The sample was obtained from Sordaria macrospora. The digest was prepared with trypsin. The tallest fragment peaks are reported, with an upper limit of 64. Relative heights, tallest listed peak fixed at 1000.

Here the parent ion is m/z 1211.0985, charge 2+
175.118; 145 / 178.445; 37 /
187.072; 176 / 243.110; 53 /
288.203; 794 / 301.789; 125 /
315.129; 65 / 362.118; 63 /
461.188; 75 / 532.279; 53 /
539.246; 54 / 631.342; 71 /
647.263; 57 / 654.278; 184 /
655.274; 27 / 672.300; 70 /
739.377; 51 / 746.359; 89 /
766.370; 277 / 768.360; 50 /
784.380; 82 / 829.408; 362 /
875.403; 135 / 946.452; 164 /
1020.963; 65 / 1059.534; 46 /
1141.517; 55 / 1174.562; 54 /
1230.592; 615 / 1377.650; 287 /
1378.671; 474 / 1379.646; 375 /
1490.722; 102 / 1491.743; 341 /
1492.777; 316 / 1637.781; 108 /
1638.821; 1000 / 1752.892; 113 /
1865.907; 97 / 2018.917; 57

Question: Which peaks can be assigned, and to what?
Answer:
* 175.12 = y1
* 288.20 = y2
* 532.28 = y4
* 631.34 = y5
* 746.36 = y6
* 875.40 = y7
* 946.45 = y8
* 1059.53 = y9
* 1230.59 = y11
* 1377.65 = y12
* 1490.72 = y13
* 784.38 = b7
* 539.25 = b5-H2O
* 654.28 = b6-NH3
* 766.37 = b7-H2O
* 1174.56 = b10-NH3
* 187.07 = int GE
* 243.11 = int QN
* 315.13 = int GEQ

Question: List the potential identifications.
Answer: {"EIGEQNIFLFGNLAEDVEDIR": "99%"}

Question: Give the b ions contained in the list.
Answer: b7.

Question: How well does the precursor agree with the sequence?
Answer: -1.5 ppm, based on a calculated m/z of 1211.1003.

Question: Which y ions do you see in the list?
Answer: y1, y2, y4, y5, y6, y7, y8, y9, y11, y12 and y13.